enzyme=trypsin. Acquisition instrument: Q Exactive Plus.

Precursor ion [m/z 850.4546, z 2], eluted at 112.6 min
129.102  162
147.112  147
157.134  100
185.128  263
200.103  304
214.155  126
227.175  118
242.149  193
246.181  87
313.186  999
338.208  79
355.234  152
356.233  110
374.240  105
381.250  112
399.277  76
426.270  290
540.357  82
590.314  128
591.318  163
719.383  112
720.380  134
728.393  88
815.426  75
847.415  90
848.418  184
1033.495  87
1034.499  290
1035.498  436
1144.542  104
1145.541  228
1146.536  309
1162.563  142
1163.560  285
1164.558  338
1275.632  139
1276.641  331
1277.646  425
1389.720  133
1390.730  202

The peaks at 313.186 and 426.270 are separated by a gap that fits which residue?
Spacing 113.084 -> leucine or isoleucine (L/I), residue mass 113.084.

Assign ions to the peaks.
- y1, 147.112
- y2, 246.181
- y3, 374.240
- y5, 590.314
- y7, 847.415
- y8, 1033.495
- b2, 185.128
- b3, 313.186
- b4, 426.270
- y1-H2O, 129.102
- a2, 157.134
- int(QLL), 355.234

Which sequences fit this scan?
IAQLLQWEQSEQVK
How sure: secure, 99%